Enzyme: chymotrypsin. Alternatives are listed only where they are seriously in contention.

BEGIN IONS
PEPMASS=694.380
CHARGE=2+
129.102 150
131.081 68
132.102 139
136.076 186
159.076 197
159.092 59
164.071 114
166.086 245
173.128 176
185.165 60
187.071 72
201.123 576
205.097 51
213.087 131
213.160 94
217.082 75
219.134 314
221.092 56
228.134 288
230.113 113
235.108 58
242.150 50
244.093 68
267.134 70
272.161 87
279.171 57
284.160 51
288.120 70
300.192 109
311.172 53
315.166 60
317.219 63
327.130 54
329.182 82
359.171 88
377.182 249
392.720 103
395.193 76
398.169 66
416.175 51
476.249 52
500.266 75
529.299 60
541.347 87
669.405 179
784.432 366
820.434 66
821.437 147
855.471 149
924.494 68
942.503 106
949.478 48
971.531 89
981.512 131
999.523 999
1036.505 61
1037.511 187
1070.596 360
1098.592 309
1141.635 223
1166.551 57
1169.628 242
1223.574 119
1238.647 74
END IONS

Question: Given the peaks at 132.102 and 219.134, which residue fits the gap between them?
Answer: The spacing comes out at 87.032. That corresponds to serine (S), residue mass 87.032.

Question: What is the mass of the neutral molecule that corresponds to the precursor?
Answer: 1386.745 Da, from (m/z − 1.00728) × 2.

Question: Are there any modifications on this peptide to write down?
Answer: None to report.

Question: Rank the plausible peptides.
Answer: VRTALQDASGVASL
Certainty: firm

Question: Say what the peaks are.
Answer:
131.081  internal-AS-CO
132.102  y1
159.076  internal-AS
187.071  internal-DA
201.123  y2-H2O
219.134  y2
228.134  internal-GVA
242.150  internal-LQ
244.093  internal-QD
272.161  y3-H2O
315.166  internal-ASGV
392.720  b7++
500.266  b10++
541.347  b5
669.405  b6
784.432  b7
855.471  b8
924.494  b9-H2O
942.503  b9
971.531  a10
981.512  b10-H2O
999.523  b10
1070.596  a11
1098.592  b11
1141.635  a12
1169.628  b12
1238.647  b13-H2O